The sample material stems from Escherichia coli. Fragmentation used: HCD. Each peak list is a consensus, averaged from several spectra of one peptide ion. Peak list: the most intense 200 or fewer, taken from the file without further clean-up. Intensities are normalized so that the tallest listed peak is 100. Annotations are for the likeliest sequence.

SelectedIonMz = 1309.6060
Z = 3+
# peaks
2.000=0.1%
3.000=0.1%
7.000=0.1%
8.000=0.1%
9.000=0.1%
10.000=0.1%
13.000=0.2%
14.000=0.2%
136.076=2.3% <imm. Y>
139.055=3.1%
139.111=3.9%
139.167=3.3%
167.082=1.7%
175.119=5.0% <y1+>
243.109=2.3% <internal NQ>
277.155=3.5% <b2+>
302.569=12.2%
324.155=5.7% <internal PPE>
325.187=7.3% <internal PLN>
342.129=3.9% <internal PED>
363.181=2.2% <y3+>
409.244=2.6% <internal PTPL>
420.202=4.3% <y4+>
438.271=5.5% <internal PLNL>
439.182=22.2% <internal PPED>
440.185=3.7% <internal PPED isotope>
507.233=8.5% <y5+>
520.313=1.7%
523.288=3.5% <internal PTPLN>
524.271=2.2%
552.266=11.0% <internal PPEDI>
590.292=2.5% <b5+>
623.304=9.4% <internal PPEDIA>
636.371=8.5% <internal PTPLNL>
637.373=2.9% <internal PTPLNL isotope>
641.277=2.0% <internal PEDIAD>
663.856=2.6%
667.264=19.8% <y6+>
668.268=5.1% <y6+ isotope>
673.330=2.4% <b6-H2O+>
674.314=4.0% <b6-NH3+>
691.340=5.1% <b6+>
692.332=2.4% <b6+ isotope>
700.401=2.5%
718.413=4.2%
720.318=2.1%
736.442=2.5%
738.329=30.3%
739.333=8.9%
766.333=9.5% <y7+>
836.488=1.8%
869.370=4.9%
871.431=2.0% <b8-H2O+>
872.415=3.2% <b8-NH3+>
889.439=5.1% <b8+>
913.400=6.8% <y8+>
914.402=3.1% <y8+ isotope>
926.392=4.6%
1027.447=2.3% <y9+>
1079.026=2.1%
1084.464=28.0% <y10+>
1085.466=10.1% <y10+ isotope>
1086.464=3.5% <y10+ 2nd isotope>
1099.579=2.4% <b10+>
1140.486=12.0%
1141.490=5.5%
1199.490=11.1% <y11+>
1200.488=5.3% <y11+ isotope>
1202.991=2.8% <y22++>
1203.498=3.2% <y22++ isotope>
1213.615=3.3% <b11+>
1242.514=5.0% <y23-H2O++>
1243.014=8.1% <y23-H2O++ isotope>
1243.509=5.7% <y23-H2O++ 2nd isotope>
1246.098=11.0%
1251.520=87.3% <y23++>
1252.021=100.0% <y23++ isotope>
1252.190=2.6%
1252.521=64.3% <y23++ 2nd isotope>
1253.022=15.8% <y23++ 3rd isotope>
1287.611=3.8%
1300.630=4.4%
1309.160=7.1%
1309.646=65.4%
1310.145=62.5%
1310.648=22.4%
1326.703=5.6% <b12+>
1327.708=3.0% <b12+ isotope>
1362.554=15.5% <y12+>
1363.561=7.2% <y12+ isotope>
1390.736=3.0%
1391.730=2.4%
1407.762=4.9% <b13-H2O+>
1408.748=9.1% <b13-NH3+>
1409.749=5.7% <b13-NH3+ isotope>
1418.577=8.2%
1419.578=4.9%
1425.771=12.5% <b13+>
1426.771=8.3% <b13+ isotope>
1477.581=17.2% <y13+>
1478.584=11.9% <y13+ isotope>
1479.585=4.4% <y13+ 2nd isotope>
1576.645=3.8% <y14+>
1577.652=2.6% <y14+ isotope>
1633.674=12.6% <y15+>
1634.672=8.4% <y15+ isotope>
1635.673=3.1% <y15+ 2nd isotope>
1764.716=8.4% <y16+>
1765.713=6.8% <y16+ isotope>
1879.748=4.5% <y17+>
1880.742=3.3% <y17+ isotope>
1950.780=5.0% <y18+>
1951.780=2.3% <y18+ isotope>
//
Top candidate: YLANQTPTPLNLVPPEDIADMGVDYDGNFVC(cam)SGGMR - 0.99
PTMs: carbamidomethylation on C31
Elemental formula: C170H260N44O57S3
Calculated monoisotopic mass: 3925.7961 Da
Cleavages seen: 26 of 35
From protein: Penicillin-binding protein 1B (mrcB, P02919)